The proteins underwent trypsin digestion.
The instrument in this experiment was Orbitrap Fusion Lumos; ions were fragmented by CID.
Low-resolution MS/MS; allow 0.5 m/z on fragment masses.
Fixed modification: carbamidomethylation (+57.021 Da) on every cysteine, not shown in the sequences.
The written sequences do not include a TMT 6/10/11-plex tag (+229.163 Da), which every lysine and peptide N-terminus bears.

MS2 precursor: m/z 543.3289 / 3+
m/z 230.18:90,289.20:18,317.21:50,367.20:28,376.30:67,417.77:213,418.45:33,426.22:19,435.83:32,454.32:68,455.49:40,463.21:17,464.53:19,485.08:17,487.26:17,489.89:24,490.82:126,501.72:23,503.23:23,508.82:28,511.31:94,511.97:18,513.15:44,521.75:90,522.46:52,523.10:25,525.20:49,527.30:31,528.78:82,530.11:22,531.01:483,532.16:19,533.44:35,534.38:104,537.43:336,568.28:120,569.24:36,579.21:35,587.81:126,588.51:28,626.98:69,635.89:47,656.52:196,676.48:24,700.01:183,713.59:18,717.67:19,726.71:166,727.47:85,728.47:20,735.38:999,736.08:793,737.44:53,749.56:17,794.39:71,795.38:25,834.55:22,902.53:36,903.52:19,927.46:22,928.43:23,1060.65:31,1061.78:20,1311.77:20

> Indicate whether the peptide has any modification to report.
Nope.

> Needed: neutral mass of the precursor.
With 1.00728 as the proton mass, (m/z − 1.00728) × 3 = 1626.965 Da.

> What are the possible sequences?
SHNPETKK
Confidence: very high, 99%
Lower-ranked matches: -

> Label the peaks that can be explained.
b1	317.21
y2++	367.20
y1	376.30
y3++	417.77
b2	454.32
y5-H2O++	521.75
y5++	531.01
parent-H2O+++	537.43
b3	568.28
b3 M+1	569.24
y6++	587.81
b7++	626.98
y7++	656.52
b5	794.39
b5 M+1	795.38
y3	834.55
y5	1060.65
y5 M+1	1061.78
y7	1311.77